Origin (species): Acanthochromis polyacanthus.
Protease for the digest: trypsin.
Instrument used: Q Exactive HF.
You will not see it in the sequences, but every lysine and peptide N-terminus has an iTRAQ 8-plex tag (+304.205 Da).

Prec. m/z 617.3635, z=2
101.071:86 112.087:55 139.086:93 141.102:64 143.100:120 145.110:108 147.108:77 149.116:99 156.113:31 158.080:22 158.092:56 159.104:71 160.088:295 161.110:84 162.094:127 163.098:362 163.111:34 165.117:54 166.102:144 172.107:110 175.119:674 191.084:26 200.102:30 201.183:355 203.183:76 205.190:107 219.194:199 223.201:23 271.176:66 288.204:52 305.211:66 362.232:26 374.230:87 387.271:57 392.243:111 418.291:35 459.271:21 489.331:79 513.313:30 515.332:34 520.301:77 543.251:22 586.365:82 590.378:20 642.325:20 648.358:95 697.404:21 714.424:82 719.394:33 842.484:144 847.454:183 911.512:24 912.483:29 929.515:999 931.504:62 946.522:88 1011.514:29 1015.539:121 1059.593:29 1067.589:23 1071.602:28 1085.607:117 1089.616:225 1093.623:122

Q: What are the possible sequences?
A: SQQAQVIR
Posterior probability: 0.99
Other contenders: none in contention

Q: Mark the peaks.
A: [(175.12, "y1"), (288.20, "y2"), (387.27, "y3"), (515.33, "y4"), (586.37, "y5"), (714.42, "y6"), (842.48, "y7"), (392.24, "b1"), (520.30, "b2"), (648.36, "b3"), (719.39, "b4"), (847.45, "b5"), (946.52, "b6"), (158.09, "y1-NH3"), (271.18, "y2-NH3"), (697.40, "y6-NH3"), (172.11, "int QA-CO"), (200.10, "int QA"), (101.07, "Q immonium"), (112.09, "R-NH3 immonium"), (305.21, "intact tag")]

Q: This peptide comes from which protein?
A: SH3 domain-binding glutamic acid-rich-like protein 3 (A0A3Q1ESK7), residues 18 to 25.

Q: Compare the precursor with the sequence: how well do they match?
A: Referenced to the computed m/z of 617.3645, the error is -1.6 ppm.